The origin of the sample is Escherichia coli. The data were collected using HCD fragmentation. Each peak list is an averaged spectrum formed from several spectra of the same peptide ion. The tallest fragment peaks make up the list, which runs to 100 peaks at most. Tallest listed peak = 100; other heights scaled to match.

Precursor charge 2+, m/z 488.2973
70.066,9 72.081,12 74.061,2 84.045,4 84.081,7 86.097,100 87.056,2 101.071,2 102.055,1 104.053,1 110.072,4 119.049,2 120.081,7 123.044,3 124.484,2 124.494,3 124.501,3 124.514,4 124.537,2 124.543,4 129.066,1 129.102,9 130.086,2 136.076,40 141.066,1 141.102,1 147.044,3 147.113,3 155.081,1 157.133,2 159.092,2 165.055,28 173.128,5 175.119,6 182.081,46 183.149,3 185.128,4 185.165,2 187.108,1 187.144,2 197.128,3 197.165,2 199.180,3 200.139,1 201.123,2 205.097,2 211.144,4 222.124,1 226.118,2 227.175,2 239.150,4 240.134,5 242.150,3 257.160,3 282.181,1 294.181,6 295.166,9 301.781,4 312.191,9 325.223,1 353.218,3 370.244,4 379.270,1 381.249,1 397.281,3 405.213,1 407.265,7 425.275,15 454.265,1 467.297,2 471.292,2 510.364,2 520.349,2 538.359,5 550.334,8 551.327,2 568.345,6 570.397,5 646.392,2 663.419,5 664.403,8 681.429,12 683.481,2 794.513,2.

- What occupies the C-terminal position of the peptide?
  The residue is tyrosine (Y).

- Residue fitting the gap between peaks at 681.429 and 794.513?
  The gap amounts to 113.084; the matching residue is leucine or isoleucine (L/I) at residue mass 113.084.

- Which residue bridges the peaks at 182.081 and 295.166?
  The gap is 113.085, which matches leucine or isoleucine (L/I), residue mass 113.084.

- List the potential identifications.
  KQPLTLLY
How sure: 99%
Next best: n/a

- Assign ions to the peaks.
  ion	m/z
imm L/I	86.097
y1	182.081
imm Y	136.076
PLTL internal	425.275
b6	681.429
y2	295.166
PLT internal	312.191
imm P	70.066
b6-NH3	664.403
b5-H2O	550.334
imm K-NH3	84.081
b5	568.345
PLT-H2O internal	294.181
b2-NH3	240.134
PLTLL internal	538.359
b6-H2O	663.419
PL internal	211.144
b2-H2O	239.150
imm Q-NH3	84.045
b2	257.160
LL-CO internal	199.180
PL-CO internal	183.149
imm Q	101.071
imm T	74.061
QP internal	226.118
LL internal	227.175
b7	794.513
b4	467.297

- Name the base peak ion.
  The ion observed at m/z 86.097 is imm L/I. It represents the immonium ion of leucine or isoleucine.

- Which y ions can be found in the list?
  y1 and y2.

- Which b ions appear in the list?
  b2, b4, b5, b6 and b7.